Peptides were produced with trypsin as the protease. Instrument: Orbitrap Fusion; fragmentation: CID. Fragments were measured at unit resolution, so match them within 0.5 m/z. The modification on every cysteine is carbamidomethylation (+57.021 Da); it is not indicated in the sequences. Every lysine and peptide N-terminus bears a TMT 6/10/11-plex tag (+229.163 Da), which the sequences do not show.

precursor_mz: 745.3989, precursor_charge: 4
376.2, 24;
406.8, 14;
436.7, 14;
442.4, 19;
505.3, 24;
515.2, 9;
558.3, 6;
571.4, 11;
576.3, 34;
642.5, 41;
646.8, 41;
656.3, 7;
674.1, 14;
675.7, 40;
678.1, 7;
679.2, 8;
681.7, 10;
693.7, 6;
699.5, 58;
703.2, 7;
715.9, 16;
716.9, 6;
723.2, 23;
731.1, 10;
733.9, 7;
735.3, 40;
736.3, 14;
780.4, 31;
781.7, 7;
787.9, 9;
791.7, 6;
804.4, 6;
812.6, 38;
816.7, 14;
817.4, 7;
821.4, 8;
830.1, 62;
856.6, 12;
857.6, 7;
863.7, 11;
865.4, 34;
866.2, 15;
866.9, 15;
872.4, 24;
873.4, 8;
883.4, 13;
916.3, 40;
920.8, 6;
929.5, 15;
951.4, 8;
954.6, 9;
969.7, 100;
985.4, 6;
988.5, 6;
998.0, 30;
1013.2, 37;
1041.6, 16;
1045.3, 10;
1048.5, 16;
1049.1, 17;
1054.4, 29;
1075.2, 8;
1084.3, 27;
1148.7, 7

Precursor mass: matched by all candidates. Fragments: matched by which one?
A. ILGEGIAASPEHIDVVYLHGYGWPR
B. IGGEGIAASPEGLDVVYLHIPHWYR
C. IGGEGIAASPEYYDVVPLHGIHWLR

Final answer: A, ILGEGIAASPEHIDVVYLHGYGWPR.

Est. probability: 99%
Interpreted peaks: 436.7 -> y7²⁺ | 515.2 -> y4 | 571.4 -> y14³⁺ | 642.5 -> b4 | 646.8 -> y16³⁺ | 674.1 -> y11²⁺ | 675.7 -> y17³⁺ | 699.5 -> b5 | 703.2 -> b12²⁺ | 735.3 -> y6 | 736.3 -> y6+i | 787.9 -> y13²⁺ | 812.6 -> b6 | 856.6 -> y14²⁺ | 866.9 -> b15²⁺ | 872.4 -> y7 | 873.4 -> y7+i | 883.4 -> b7 | 916.3 -> b16²⁺ | 954.6 -> b8 | 969.7 -> y16²⁺ | 985.4 -> y8 | 998.0 -> b17²⁺ | 1013.2 -> y17²⁺ | 1041.6 -> b9 | 1045.3 -> b18-H2O²⁺ | 1048.5 -> y18²⁺ | 1054.4 -> b18²⁺ | 1075.2 -> y19-H2O²⁺ | 1084.3 -> y19²⁺ | 1148.7 -> y9